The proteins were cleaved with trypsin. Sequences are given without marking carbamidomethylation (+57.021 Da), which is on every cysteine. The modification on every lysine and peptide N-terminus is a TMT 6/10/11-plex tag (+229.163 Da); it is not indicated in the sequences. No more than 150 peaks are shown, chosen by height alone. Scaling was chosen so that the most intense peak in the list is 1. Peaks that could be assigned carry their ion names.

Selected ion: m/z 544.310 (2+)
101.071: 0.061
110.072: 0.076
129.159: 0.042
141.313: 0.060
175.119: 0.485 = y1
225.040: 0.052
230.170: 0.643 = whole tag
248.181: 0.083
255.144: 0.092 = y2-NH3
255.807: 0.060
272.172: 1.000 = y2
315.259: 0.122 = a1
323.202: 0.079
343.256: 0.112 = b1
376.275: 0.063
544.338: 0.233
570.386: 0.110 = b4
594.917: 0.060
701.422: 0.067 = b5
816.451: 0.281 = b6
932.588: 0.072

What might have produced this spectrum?
LGGLMDPR
Confidence in the match: strong

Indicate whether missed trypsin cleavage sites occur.
None present.

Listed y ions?
y1 and y2.

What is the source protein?
DNA-directed RNA polymerase II subunit RPB1 (POLR2A, P24928), residues 54 to 61.

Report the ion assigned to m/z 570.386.
mz=570.386; ion=b4; description=the first 4 residues (LGGL), charge 1+